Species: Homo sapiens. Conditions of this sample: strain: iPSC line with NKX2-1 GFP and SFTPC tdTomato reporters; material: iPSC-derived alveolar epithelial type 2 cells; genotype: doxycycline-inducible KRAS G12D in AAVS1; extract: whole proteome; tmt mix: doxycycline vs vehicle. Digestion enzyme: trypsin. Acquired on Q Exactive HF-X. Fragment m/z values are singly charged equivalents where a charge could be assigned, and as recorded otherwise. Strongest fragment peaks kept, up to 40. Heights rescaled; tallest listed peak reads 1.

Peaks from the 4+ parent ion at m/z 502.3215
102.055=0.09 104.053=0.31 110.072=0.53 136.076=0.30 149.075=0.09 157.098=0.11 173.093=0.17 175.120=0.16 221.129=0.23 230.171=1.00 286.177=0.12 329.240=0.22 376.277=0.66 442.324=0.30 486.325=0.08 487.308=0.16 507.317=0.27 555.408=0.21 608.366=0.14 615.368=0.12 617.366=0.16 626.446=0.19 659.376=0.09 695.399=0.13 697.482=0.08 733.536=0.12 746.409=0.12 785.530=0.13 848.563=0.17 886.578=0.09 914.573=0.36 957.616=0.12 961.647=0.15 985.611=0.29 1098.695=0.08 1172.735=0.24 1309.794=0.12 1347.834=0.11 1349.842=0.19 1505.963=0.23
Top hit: (tmt)-VLIAAHGNSLRGIVK(tmt) (confidence 99%)
Formula: C85[13C]8H162N24[15N]2O22
Monoisotopic mass: 2005.2566 Da
Precursor error: +0.1 ppm
Neutral mass: 2005.257 Da
Residues whose order the peaks leave open: G7-V14
Peak identities: imm. H 110.072, whole tag 230.171, b1+ 329.240, y1+ 376.277, b2+ 442.324, b3+ 555.408, b4+ 626.446, b5+ 697.482, y8-NH3+ 1098.695, y9+ 1172.735, y10+ 1309.794